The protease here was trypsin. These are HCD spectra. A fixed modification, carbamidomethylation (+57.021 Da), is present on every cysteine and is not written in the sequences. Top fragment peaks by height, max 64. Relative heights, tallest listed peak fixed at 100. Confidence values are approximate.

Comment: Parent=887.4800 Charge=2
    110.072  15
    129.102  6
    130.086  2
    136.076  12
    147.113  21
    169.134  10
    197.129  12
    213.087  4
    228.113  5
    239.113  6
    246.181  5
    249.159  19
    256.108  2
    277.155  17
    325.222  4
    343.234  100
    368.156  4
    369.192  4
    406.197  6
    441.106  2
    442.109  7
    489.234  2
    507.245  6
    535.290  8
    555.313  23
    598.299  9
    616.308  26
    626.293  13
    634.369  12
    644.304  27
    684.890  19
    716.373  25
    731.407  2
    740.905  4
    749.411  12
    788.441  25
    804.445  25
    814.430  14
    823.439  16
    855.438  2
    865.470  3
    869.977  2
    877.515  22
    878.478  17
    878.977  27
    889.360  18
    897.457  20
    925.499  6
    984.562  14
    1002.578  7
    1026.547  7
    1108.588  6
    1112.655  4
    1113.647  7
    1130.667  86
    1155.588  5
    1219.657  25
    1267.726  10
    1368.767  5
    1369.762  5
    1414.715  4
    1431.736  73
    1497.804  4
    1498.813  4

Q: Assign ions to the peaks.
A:
Imm-H: 110.07
y1-H2O: 129.10
y1-NH3: 130.09
Imm-Y: 136.08
y1: 147.11
internal PV-CO: 169.13
internal PV: 197.13
internal PD: 213.09
internal TH: 239.11
y2: 246.18
a2: 249.16
b2: 277.16
y3-H2O: 325.22
y3: 343.23
internal ETH: 368.16
b3: 406.20
b4-H2O: 489.23
b4: 507.25
internal PPKPD: 535.29
y5: 555.31
a5: 616.31
b5-H2O: 626.29
y11^2: 634.37
b5: 644.30
y12^2: 684.89
b12^2: 716.37
y13-NH3^2: 740.91
y13^2: 749.41
b14^2: 814.43
y8: 877.52
parent-H2O^2: 878.48
parent-NH3^2: 878.98
b7: 897.46
y10-H2O: 1112.66
y10-NH3: 1113.65
y10: 1130.67
b10: 1219.66
y11: 1267.73
y12: 1368.77
y12 13C: 1369.76
b12-NH3: 1414.72
b12: 1431.74
y13: 1497.80
y13 13C: 1498.81

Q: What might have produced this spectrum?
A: YLETHPRPPKPDPVK (0.90)

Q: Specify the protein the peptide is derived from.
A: Metastasis-associated protein MTA1 (MTA1, Q13330), residues 540 to 554.

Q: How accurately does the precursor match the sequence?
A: With a calculated m/z of 887.4860, the error comes to -6.7 ppm.

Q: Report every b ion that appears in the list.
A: b2, b3, b4, b5, b7, b10, b12 and b14.